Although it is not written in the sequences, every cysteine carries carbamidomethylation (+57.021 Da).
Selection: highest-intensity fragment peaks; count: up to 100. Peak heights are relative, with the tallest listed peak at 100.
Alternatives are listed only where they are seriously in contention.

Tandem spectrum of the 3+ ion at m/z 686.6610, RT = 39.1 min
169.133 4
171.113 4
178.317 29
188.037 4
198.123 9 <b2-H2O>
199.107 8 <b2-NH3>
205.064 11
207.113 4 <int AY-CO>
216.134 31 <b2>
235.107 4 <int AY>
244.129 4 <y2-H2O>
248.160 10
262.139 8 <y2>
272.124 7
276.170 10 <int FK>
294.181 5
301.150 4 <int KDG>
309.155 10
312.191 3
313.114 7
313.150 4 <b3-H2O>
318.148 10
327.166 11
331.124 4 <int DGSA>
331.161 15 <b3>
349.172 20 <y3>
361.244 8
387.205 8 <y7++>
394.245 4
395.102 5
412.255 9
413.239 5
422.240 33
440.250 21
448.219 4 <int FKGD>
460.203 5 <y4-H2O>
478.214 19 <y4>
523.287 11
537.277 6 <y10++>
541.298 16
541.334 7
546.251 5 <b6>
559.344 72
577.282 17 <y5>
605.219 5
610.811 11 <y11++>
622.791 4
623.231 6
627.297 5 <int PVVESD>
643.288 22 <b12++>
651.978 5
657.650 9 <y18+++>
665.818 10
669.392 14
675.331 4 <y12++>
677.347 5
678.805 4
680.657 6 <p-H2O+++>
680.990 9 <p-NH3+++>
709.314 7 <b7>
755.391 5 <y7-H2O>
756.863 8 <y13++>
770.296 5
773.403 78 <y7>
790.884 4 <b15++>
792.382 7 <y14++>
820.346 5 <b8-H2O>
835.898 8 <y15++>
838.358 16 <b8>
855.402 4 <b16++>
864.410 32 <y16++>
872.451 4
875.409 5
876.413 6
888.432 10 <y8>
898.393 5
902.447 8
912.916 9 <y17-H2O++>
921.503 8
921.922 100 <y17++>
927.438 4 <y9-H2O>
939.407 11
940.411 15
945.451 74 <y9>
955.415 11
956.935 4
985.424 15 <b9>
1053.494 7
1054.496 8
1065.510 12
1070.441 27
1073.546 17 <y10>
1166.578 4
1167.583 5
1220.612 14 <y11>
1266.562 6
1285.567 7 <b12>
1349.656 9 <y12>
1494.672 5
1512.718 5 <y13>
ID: SKDGSAYEFKGDPVVESDK
Estimated confidence: very high
PTMs: none
Explained intensity: 57%
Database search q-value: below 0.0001
Precursor neutral mass: 2056.961 Da

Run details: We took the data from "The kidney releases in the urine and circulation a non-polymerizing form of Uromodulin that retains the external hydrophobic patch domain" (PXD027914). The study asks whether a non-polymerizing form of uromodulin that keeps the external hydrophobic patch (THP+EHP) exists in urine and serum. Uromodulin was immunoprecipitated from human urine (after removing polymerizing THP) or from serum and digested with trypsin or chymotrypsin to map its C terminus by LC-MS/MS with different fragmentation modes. The sample: organism: Homo sapiens; method: Orbitrap Fusion Lumos, trypsin digest, EThcD. The digest was prepared with trypsin. Fragmented by HCD.